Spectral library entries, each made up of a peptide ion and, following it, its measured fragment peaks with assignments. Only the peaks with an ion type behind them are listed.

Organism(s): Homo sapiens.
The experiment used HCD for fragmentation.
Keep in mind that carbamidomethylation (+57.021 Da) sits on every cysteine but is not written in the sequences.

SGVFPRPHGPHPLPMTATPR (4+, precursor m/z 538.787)
110.07	65 [Imm-H],
117.07	10 [a2],
120.08	48 [Imm-F],
175.12	8 [y1],
183.15	19 [internal PL-CO],
201.11	12 [internal PM-CO],
211.14	9 [internal PL],
229.10	11 [internal PM],
235.12	10 [internal PH],
244.13	9 [b3],
272.17	8 [y2],
329.67	8 [y6-H2O²⁺],
378.20	25 [y7-H2O²⁺],
387.20	69 [y7²⁺],
444.26	33 [y4],
545.30	87 [y5],
585.30	89 [b11²⁺],
587.98	23 [y16³⁺],
633.83	29 [b12²⁺],
637.01	54 [y17³⁺],
670.03	26 [y18³⁺],
676.35	24 [y6],
689.04	27 [y19³⁺],
690.37	92 [b13²⁺],
773.40	100 [y7],
804.42	12 [b15²⁺]
Conf.: secure

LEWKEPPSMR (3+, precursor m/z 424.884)
159.09	18 [Imm-W],
175.12	10 [y1],
195.11	3 [internal PP],
215.14	37 [a2],
243.13	14 [b2],
245.63	4 [y4²⁺],
288.13	4 [internal EW-CO],
294.15	18 [y5²⁺],
298.12	4 [internal EW-H2O],
306.16	3 [y2],
315.18	13 [internal WK],
316.13	2 [internal EW],
393.19	16 [y3],
422.72	5 [y7²⁺],
444.22	16 [internal EWK],
472.23	4 [y4-H2O],
473.22	3 [y4-NH3],
490.24	45 [y4],
506.75	3 [y8-H2O²⁺],
515.76	5 [y8²⁺],
541.28	5 [internal WKEP],
569.28	6 [y5-H2O],
570.27	5 [y5-NH3],
571.28	7 [y9-H2O²⁺],
573.27	6 [internal EWKE],
587.30	100 [y5],
668.34	4 [b5-H2O],
686.35	7 [b5],
698.33	12 [y6-H2O],
716.34	29 [y6],
844.43	9 [y7]
Conf.: secure

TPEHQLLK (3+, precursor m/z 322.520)
110.07	6 [Imm-H],
129.10	12 [y1-H2O],
130.09	10 [y1-NH3],
147.11	14 [y1],
171.11	6 [a2],
199.11	11 [b2],
227.10	10 [internal PE],
233.11	2 [b4²⁺],
260.20	8 [y2],
266.13	3 [internal HQ],
288.84	52 [y7³⁺],
316.52	8 [prec-H2O³⁺],
319.70	6 [y5²⁺],
364.16	5 [internal PEH],
373.28	2 [y3],
375.22	10 [y6-H2O²⁺],
384.23	9 [y6²⁺],
423.75	2 [y7-H2O²⁺],
424.24	6 [y7-NH3²⁺],
432.75	100 [y7²⁺],
484.32	2 [y4-NH3],
492.23	2 [internal PEHQ],
501.35	2 [y4],
605.31	6 [internal PEHQL],
638.40	14 [y5],
718.39	5 [internal PEHQLL],
767.44	8 [y6]
Conf.: secure

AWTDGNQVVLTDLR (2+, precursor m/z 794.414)
159.09	9 [Imm-W],
175.12	11 [y1],
217.08	4 [internal TD],
230.13	15 [a2],
258.12	21 [b2],
271.18	4 [y2-NH3],
288.20	100 [y2],
403.23	5 [y3],
504.28	16 [y4],
513.21	3 [b5-H2O],
617.36	40 [y5],
716.43	47 [y6],
815.50	22 [y7],
926.53	4 [y8-NH3],
943.56	5 [y8],
1114.62	5 [y10],
1229.65	12 [y11],
1330.70	14 [y12]
Conf.: secure

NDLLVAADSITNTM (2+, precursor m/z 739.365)
150.06	12 [y1],
199.18	11 [internal LL-CO],
201.12	5 [internal SI],
216.10	15 [internal TN],
227.18	9 [internal LL],
230.08	28 [b2],
233.10	5 [y2-H2O],
251.11	32 [y2],
315.17	15 [a3],
317.15	8 [internal TNT],
342.20	5 [internal DLL],
343.16	100 [b3],
347.14	9 [y3-H2O],
365.15	7 [y3],
439.22	5 [b4-NH3],
448.19	18 [y4-H2O],
449.18	7 [y4-NH3],
456.25	66 [b4],
466.20	14 [y4],
538.29	4 [b5-NH3],
555.32	34 [b5],
609.33	7 [b6-NH3],
626.35	15 [b6],
697.39	8 [b7],
763.33	5 [y7-H2O],
764.32	6 [y7-NH3],
834.37	8 [y8-H2O],
835.36	7 [y8-NH3],
852.38	6 [y8],
881.45	5 [b9-H2O],
899.45	5 [b9],
905.40	14 [y9-H2O],
906.40	14 [y9-NH3],
923.42	15 [y9],
994.52	21 [b10-H2O],
1004.48	9 [y10-H2O],
1005.47	11 [y10-H2O 13C],
1022.48	8 [y10]
Conf.: secure